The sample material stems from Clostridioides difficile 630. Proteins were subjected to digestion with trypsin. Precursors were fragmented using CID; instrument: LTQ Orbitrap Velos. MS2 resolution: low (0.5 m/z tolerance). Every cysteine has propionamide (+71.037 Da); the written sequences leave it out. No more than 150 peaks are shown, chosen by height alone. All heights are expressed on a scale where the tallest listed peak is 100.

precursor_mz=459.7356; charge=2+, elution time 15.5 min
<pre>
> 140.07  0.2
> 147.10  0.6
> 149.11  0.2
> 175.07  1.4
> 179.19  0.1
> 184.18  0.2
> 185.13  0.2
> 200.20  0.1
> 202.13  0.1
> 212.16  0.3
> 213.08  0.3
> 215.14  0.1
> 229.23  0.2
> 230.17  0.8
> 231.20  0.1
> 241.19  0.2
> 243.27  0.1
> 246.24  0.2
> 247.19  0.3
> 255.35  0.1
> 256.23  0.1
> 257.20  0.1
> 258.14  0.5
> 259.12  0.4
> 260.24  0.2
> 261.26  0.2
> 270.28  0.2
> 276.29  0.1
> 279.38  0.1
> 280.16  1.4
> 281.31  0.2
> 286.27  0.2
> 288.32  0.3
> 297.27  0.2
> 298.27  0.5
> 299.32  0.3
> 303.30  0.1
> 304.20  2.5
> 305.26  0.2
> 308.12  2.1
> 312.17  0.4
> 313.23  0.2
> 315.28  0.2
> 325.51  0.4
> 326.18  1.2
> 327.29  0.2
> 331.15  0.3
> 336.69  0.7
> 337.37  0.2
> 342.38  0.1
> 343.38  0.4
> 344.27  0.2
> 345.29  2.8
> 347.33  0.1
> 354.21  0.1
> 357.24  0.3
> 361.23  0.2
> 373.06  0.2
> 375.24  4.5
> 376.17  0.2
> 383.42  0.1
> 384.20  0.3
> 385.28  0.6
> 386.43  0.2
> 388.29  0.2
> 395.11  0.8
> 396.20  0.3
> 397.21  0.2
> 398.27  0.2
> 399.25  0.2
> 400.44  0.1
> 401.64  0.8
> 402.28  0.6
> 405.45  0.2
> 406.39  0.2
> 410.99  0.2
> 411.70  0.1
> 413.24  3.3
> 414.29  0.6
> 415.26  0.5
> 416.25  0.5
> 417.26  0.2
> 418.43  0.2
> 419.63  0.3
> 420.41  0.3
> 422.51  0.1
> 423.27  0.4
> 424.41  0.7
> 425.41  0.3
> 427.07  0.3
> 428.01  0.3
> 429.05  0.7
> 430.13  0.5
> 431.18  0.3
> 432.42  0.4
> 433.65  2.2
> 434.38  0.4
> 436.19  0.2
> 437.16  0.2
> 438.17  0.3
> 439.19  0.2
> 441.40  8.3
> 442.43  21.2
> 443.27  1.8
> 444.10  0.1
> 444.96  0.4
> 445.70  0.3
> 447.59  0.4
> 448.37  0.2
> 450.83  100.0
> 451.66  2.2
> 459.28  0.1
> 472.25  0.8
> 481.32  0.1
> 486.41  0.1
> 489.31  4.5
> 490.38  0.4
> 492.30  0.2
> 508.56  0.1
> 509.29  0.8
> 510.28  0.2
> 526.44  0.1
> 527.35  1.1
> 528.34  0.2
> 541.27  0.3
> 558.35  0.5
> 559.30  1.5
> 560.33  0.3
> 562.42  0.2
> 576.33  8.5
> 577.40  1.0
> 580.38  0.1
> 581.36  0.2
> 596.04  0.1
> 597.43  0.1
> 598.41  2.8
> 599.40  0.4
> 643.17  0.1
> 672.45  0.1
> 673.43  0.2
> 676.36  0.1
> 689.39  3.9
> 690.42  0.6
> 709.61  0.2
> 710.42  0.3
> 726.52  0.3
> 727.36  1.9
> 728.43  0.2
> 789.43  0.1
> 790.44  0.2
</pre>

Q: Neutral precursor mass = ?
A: 917.457 Da, the result of (m/z minus 1.00728) times 2.

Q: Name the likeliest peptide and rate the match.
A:
1) QTLSNAER | 99%

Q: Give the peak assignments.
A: y2 = 304.20 | y6^2 = 345.29 | y3 = 375.24 | y3 isotope = 376.17 | b4-NH3 = 413.24 | b4-NH3 isotope = 414.29 | precursor-H2O^2 = 450.83 | y4 = 489.31 | y4 isotope = 490.38 | y5 = 576.33 | y5 isotope = 577.40 | b6-NH3 = 598.41 | b6-NH3 isotope = 599.40 | y6 = 689.39 | y6 isotope = 690.42